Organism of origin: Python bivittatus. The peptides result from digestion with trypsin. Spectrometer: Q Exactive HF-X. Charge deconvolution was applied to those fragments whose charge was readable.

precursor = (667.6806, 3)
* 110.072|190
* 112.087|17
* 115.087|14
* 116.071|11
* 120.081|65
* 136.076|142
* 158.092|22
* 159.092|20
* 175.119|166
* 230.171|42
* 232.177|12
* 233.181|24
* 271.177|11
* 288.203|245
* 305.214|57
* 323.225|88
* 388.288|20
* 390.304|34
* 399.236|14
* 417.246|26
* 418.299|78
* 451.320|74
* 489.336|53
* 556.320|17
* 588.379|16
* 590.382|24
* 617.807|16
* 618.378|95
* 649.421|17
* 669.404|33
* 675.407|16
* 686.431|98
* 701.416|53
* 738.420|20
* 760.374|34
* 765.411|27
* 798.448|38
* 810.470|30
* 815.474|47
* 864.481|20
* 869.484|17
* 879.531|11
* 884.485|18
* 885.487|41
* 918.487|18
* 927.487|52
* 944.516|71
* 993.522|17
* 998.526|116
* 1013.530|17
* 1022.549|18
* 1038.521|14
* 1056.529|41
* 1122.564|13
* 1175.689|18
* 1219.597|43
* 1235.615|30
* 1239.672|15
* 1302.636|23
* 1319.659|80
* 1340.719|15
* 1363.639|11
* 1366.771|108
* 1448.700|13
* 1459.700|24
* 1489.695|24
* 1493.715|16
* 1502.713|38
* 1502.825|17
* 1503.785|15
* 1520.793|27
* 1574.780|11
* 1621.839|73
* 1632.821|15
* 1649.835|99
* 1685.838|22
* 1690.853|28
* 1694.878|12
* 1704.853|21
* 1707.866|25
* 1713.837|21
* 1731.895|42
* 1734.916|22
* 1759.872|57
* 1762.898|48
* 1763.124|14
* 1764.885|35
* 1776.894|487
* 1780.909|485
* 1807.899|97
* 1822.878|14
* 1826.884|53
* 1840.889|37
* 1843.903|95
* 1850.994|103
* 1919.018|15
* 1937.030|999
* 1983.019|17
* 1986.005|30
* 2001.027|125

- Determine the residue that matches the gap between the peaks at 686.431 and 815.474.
  The two peaks differ by 129.043; this matches glutamate (E), residue mass 129.043.

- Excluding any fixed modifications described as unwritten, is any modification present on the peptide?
  Yes, it has a TMTpro tag on the N-terminus and oxidation on M4.

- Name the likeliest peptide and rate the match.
  (tmtpro)-IAEM(ox)YEEELRELR, 0.99

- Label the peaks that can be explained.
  {"288.203": "y2", "175.119": "y1", "136.076": "imm(Y)", "2001.027": "precursor", "1649.835": "b11-CH4SO", "686.431": "y5", "618.378": "b3", "1319.659": "y10-CH4SO", "418.299": "b1", "944.516": "y7", "305.214": "whole tag", "489.336": "b2", "701.416": "b4-CH4SO", "927.487": "y7-NH3", "815.474": "y6", "1219.597": "y9-NH3", "1056.529": "y8-NH3", "798.448": "y6-NH3", "390.304": "a1", "669.404": "y5-NH3", "1520.793": "b10-CH4SO", "765.411": "b4", "417.246": "y3", "590.382": "a3", "1685.838": "a11", "158.092": "y1-NH3", "1713.837": "b11", "864.481": "b5-CH4SO", "112.087": "imm(R-NH3)", "556.320": "y4-NH3", "993.522": "b6-CH4SO", "399.236": "y3-H2O", "1448.700": "y11-CH4SO", "1122.564": "b7-CH4SO", "271.177": "y2-NH3"}